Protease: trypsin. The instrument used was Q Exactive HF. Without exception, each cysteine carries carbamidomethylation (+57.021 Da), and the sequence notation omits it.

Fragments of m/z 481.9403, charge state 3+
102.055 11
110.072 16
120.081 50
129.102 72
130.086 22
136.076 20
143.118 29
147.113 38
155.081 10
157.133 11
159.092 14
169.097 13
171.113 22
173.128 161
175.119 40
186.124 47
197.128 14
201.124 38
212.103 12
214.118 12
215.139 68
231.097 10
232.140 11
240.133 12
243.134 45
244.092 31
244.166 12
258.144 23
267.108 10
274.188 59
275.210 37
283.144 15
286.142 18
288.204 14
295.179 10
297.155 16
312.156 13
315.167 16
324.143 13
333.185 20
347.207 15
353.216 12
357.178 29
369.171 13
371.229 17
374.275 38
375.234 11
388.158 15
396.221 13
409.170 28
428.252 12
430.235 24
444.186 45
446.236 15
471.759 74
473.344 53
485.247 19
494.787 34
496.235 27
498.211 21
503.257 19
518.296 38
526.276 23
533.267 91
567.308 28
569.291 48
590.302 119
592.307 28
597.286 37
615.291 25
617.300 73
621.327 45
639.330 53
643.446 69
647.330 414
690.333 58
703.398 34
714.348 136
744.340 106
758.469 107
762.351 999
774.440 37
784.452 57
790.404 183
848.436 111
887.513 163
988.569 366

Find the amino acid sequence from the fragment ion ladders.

The precursor at m/z 481.9403, charge 3+, has a neutral mass of 1442.799 Da.

y series (read from the C-terminus; start 19.018, water plus a proton):
y1 147.113: +128.095 = K
y2 275.210: +128.097 = K
y3 374.275: +99.065 = V
y4 473.344: +99.069 = V
y6 643.446: +170.102 = a gap consistent with A + V, or G + L/I
y7 758.469: +115.023 = D
y8 887.513: +129.044 = E
y9 988.569: +101.056 = T
MH+ - last y ion: 455.24 = a gap, not read here

The b ladder begins at 1.007 (a proton) and is read from the N-terminus:
b2 243.134: +242.127 = a gap consistent with E + L/I, or K + N
b3 357.178: +114.044 = N

Between the cleavages of b 357.178 and y 988.569, by the precursor mass: 99.07 = V

Putting the steps together: [242.127]NVTED[170.102]VVKK. This is not a full sequence.

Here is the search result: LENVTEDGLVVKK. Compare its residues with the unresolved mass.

242.127 Da is LE, whose residues add up to 242.127.
170.102 Da is GL, whose residues add up to 170.106.
Its calculated mass is 1442.798 Da, and the precursor gives 1442.799.

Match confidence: 99%
Ions assigned: imm E at 102.055, y_1-H2O at 129.102, y_1-NH3 at 130.086, y_1 at 147.113, a_2 at 215.139, b_2 at 243.134, y_2 at 275.210, int(DGL) at 286.142, int(NVT-H2O) at 297.155, int(NVT) at 315.167, b_3 at 357.178, y_7-NH3++ at 371.229, y_3 at 374.275, y_4 at 473.344, y_9++ at 494.787, y_6 at 643.446, y_7 at 758.469, y_8 at 887.513, y_9 at 988.569